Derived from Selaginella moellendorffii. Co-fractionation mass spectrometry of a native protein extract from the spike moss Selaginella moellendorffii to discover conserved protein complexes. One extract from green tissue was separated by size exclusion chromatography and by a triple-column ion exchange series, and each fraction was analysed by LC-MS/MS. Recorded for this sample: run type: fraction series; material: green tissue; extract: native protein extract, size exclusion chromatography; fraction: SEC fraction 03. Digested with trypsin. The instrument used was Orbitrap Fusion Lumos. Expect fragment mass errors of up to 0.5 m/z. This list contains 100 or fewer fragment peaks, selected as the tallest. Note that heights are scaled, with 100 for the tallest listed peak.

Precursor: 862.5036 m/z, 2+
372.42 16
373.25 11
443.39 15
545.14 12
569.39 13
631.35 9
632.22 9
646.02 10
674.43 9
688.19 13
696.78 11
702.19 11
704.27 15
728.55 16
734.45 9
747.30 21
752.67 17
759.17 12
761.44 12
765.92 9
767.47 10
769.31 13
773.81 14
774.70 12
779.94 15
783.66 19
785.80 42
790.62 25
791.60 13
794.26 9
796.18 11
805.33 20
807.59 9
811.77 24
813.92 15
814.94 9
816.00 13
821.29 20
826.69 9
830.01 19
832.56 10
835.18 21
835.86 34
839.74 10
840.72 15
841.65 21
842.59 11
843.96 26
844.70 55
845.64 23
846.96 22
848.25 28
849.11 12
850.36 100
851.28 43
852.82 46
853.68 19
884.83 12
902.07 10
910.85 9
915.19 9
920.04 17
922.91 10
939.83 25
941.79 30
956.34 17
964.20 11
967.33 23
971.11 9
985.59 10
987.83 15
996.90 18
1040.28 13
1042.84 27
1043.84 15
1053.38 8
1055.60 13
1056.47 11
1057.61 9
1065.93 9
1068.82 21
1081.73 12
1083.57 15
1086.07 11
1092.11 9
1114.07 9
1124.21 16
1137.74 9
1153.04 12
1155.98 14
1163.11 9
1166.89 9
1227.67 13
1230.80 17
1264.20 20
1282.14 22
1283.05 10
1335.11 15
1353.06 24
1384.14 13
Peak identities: 372.42 -> y3, 783.66 -> b8, 785.80 -> y8, 840.72 -> b9, 884.83 -> y9, 939.83 -> b10, 941.79 -> y10, 996.90 -> b11, 1042.84 -> y11, 1043.84 -> y11+i, 1155.98 -> y12, 1353.06 -> b15, 1384.14 -> y14
Sequence: ALGVDILTGVGSVVAPQK [99%]
Mods: none; Molecular formula: C77H134N20O24; Calculated mass: 1722.9880 Da; Precursor error: +2.7 ppm; Explained intensity: 16%; Cleavages seen: 8 of 17; Neutral mass: 1722.993 Da